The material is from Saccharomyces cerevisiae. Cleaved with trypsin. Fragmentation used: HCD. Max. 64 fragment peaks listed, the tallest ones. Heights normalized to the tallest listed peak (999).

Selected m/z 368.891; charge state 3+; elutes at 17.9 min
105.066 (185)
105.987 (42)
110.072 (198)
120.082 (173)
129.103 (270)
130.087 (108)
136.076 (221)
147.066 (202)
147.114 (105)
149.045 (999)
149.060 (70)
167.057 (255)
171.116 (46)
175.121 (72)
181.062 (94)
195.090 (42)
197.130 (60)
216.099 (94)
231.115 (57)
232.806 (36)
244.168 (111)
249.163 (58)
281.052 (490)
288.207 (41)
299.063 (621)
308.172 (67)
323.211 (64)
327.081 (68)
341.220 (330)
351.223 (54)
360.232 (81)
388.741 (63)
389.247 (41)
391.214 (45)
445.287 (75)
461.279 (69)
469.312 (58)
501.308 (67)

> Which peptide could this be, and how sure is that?
SQLGHIKPPK (99%)

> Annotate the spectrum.
110.072 immonium H, 129.103 y1-18, 130.087 y1-17, 147.114 y1, 216.099 b2, 244.168 y2, 308.172 internal-LGH, 323.211 y3-18, 341.220 y3, 360.232 y6(2+), 388.741 y7(2+), 445.287 y8(2+), 469.312 y4

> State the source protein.
Delta-1-pyrroline-5-carboxylate dehydrogenase, mitochondrial (PUT2, P07275), residues 17 to 26.

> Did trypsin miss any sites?
The peptide contains none.